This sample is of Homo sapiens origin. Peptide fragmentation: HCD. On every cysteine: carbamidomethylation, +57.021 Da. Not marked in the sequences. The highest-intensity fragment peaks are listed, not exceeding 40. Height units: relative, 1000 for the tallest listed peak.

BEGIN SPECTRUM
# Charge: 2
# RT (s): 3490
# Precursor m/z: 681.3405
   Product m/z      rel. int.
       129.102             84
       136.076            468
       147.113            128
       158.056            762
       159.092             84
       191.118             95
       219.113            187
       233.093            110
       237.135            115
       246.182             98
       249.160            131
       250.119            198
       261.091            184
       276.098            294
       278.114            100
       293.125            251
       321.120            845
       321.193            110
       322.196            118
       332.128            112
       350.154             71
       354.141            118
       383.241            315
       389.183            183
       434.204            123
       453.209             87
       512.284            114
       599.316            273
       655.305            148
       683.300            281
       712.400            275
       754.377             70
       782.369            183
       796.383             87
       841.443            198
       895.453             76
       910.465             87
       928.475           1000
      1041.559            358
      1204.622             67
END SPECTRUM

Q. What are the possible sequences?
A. {"[Carbamyl]-NYLSELSEHVK": "99%"}

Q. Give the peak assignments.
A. 928.475 -> y8, 321.120 -> b2, 158.056 -> b1, 136.076 -> imm(Y), 1041.559 -> y9, 383.241 -> y3, 712.400 -> y6, 599.316 -> y5, 293.125 -> a2, 841.443 -> y7, 147.113 -> y1, 434.204 -> b3, 354.141 -> int. SEH, 237.135 -> int. HV, 512.284 -> y4, 246.182 -> y2, 453.209 -> int. SEHV, 910.465 -> y8-H2O, 129.102 -> y1-H2O, 1204.622 -> y10

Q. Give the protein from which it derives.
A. Rho GTPase-activating protein 1 (ARHGAP1, Q07960), residues 190 to 200.